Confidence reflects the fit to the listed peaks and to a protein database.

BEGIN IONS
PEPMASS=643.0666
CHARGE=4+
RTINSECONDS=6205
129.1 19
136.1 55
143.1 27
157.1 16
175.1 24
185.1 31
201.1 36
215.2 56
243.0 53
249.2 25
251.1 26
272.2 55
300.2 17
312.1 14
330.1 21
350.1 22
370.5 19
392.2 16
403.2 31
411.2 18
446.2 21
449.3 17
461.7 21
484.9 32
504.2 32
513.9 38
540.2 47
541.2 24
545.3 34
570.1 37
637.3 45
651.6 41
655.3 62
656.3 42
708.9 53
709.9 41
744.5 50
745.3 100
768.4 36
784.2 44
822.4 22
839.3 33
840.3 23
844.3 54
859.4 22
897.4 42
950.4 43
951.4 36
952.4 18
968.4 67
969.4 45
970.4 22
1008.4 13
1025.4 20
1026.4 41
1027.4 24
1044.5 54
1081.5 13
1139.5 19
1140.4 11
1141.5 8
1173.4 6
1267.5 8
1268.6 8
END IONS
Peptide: EIQHFIAELADYLELEN(deam)HMPR [high]
Mods: deamidation on N17
Calculated monoisotopic mass: 2568.2319 Da
Precursor mass error: +2.1 ppm
Intensity explained: 55%
Cleavages seen: 14 of 20
Neutral mass: 2568.237 Da
Marked peaks: 136.1 immonium Y, 157.1 y1-H2O, 175.1 y1, 215.2 a2, 243.0 b2, 272.2 y2, 403.2 y3, 449.3 y7++, 484.9 b8++, 513.9 y8++, 540.2 y4, 637.3 y5-H2O or b5-H2O, 651.6 y10++, 655.3 y5 or b5, 745.3 y12++, 768.4 b6, 784.2 y6, 822.4 b7-NH3, 839.3 b7, 840.3 b7 M+1, 897.4 y7, 968.4 b8, 969.4 b8 M+1, 1008.4 y8-H2O, 1026.4 y8, 1027.4 y8 M+1, 1081.5 b9, 1139.5 y9, 1140.4 y9 M+1, 1267.5 b11, 1268.6 b11 M+1

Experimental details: Enzyme used for proteolysis: trypsin. The mass spectrometer used was Orbitrap Fusion, with HCD as the fragmentation method. The fragment scans are low resolution (about ±0.5 m/z).